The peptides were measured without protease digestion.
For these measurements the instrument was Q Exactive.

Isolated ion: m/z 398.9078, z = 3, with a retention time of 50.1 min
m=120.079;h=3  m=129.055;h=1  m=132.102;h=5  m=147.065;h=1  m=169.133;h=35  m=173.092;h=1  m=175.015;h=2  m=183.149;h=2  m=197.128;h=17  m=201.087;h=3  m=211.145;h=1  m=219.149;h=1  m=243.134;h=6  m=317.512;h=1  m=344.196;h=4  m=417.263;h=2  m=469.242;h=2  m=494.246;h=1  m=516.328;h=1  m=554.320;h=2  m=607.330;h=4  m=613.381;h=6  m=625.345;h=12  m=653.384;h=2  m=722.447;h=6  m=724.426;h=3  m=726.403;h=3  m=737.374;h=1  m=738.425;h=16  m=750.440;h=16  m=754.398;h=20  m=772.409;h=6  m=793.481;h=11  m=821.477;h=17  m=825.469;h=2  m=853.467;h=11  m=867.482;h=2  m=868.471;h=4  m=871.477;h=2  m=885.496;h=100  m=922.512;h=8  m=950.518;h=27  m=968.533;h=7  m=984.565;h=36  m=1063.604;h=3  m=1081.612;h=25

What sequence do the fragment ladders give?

At charge 3+, a precursor m/z of 398.9078 gives a neutral mass of 1193.702 Da.

The y ions, taken from the C-terminus, build up from water plus a proton (19.018):
y1 132.102: +113.084 = L/I
y? 469.242: +337.140 = a gap that this step does not resolve
y? 625.345: +156.103 = R
y? 738.425: +113.080 = L/I
y? 885.496: +147.071 = F
y? 984.565: +99.069 = V
y? 1081.612: +97.047 = P
Going from the last y ion to the whole peptide (MH+): 113.10 = L/I

Reading the b ions from the N-terminus, with a proton (1.007) as the start:
b2 211.145: +210.138 = perhaps L/I + P (order unknown)
b? 1063.604: +852.459 = a gap that this step does not resolve
Last b ion to whole peptide (MH+, less water): 113.09 = L/I

Reading, N- to C-terminus: LPVFLR[337.140]L (unresolved stretches are given as masses). Each L may be isoleucine.

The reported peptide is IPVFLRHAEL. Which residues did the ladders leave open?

337.140 Da is HAE, whose residues add up to 337.139.
Whole peptide: calculated 1193.692 Da, measured 1193.702.

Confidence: firm
Peak labels:
132.102,y1
469.242,y4
625.345,y5
738.425,y6
885.496,y7
984.565,y8
1081.612,y9
211.145,b2
1063.604,b9
243.134,y2-H2O
607.330,y5-H2O
867.482,y7-H2O
868.471,y7-NH3
183.149,a2
169.133,internal PV-CO
173.092,internal AE-CO
197.128,internal PV
201.087,internal AE
344.196,internal PVF
417.263,internal FLR
494.246,internal RHAE
516.328,internal VFLR
554.320,internal FLRH
613.381,internal PVFLR
750.440,internal PVFLRH
120.079,imm. F